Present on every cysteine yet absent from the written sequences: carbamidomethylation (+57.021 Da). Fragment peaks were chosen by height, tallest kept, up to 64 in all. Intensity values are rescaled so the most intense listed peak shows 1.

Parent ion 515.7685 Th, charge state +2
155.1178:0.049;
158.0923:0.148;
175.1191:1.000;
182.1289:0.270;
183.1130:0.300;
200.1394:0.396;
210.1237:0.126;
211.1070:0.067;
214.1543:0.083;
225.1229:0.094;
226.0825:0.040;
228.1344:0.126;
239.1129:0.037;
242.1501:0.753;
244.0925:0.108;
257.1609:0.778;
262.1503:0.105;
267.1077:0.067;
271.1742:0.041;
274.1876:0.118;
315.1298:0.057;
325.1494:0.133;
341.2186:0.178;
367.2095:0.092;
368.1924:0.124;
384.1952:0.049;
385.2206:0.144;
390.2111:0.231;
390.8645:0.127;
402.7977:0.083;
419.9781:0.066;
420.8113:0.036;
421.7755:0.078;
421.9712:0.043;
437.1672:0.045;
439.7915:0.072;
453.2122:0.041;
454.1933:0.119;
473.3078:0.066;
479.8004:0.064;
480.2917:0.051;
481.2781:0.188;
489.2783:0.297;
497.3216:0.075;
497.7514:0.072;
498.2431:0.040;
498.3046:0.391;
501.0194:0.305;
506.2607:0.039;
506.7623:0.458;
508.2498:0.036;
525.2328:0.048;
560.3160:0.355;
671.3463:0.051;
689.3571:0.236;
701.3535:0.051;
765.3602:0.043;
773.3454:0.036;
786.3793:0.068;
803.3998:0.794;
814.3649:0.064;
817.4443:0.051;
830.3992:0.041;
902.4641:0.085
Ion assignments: 158.0923 y1-NH3; 175.1191 y1; 200.1394 a2; 210.1237 b2-H2O; 211.1070 b2-NH3; 226.0825 int. NE-H2O; 228.1344 b2; 244.0925 int. NE; 262.1503 y2; 315.1298 int. NEA; 325.1494 b3-NH3; 390.2111 y3; 453.2122 b4-H2O; 454.1933 b4-NH3; 489.2783 y4; 506.7623 p-H2O^2; 525.2328 b5-NH3; 560.3160 y5; 671.3463 y6-H2O; 689.3571 y6; 786.3793 y7-NH3; 803.3998 y7; 902.4641 y8
Best candidate: QVNEAVQSR
Probability correct: 0.99
Modified residues: none
Monoisotopic mass: 1029.5203 Da
Precursor error: +2.1 ppm
Backbone bonds with an ion: 8 of 8
Order not shown by the fragments: none

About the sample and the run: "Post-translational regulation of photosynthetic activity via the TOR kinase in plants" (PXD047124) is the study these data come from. Biological source: Nicotiana benthamiana. Sample conditions: material: leaf; treatment: AZD-8055 (TOR inhibitor); dose: 10 µM. The peptides come from proteins digested with trypsin. Fragmentation was carried out by HCD, with Q Exactive as the instrument.